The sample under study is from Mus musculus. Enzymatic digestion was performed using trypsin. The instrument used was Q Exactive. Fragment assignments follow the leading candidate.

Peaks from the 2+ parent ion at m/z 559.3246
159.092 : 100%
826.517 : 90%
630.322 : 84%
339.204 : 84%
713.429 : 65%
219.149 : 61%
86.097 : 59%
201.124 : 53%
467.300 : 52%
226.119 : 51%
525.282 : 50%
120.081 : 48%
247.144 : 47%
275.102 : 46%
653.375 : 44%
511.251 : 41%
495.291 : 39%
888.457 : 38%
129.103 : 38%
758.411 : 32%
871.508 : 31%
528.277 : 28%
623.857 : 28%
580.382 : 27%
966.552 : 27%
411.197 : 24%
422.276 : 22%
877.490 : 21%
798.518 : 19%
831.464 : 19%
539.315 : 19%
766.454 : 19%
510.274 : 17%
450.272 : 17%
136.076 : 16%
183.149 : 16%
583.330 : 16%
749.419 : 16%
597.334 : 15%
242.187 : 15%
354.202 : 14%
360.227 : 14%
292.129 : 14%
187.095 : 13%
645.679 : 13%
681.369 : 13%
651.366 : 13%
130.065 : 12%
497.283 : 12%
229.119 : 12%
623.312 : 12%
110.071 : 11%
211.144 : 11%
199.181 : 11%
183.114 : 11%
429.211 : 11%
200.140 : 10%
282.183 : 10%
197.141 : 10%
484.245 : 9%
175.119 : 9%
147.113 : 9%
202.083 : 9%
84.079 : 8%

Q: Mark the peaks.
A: 292.129 [y2] | 630.322 [y5] | 758.411 [y6] | 871.508 [y7] | 247.144 [b2] | 360.227 [b3] | 713.429 [b6] | 826.517 [b7] | 219.149 [a2] | 798.518 [a7] | 339.204 [internal-PQL] | 467.300 [internal-IKPQ] | 525.282 [internal-PQLW] | 86.097 [imm L/I] | 120.081 [imm F] | 159.092 [imm W]

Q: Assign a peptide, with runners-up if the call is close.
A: VFIKPQLWS
Reliability: confident, 98%
Alternatives: none

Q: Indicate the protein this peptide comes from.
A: C-reactive protein (Crp, P14847), residues 217 to 225.

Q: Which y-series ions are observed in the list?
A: y2, y5, y6 and y7.